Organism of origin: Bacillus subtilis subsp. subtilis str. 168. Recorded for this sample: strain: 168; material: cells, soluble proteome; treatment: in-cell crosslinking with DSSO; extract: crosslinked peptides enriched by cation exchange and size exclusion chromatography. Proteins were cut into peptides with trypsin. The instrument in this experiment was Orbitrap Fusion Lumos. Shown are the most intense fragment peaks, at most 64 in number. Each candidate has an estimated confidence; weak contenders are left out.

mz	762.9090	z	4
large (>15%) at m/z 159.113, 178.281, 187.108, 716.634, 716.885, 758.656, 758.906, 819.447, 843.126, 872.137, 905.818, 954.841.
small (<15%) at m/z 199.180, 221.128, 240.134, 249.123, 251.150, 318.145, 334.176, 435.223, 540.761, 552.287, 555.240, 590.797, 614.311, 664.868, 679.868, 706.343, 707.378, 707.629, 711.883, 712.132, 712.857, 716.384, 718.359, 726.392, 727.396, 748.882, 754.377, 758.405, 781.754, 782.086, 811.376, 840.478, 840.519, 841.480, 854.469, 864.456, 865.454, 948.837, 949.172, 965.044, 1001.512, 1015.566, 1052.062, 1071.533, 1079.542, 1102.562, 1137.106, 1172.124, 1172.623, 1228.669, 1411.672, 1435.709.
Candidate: SVFTSALANETNKPIFLITHNLYQAQK
ID confidence: 0.90
Formula: C139H218N36O41
Mass error: -0.4 ppm
Intensity explained: 67%
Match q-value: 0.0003
Protein match: Transcription-repair-coupling factor (mfd, P37474)
Residues: 39-65
Protein's organism: Bacillus subtilis
Measured neutral mass: 3047.607 Da
Fragment ions: y25+++ = 954.841, a2 = 159.113, b2 = 187.108, y23+++ = 872.137, y24+++ = 905.818, y25++++ M+1 = 716.634, p-NH3++++ = 758.656, y25++++ M+2 = 716.885, y22+++ = 843.126, p-NH3++++ M+1 = 758.906, y21+++ = 819.447, y20+++ M+1 = 782.086, y25++++ = 716.384, p-H2O++++ = 758.405, y20++ M+1 = 1172.623, int(FT-CO) = 221.128, b3 = 334.176, int(FT) = 249.123, y8 = 1001.512, y9 = 1102.562, y20+++ = 781.754, b4 = 435.223, y20++ = 1172.124, y7 = 864.456, y21++ = 1228.669, y11++ = 664.868